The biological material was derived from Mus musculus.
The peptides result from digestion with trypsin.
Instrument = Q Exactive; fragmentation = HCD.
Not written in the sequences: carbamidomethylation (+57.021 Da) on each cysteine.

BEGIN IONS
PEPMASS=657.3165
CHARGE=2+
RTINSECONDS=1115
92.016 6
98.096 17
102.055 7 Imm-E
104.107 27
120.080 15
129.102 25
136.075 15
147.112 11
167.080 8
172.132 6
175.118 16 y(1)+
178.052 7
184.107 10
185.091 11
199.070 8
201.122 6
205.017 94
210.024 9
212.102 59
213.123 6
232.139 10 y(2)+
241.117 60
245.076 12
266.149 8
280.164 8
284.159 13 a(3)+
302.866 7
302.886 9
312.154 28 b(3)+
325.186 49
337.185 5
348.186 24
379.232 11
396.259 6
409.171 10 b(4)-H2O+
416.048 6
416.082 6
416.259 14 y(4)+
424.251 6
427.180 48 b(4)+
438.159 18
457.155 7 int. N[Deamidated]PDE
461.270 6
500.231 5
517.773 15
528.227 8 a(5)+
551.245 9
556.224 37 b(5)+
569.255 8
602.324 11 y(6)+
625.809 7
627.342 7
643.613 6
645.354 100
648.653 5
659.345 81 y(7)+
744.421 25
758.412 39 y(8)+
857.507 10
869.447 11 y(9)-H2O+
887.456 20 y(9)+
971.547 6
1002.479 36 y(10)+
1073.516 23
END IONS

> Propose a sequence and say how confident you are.
VN[Deamidated]PDEVGGEALGR
ID confidence: high

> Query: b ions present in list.
b3, b4 and b5.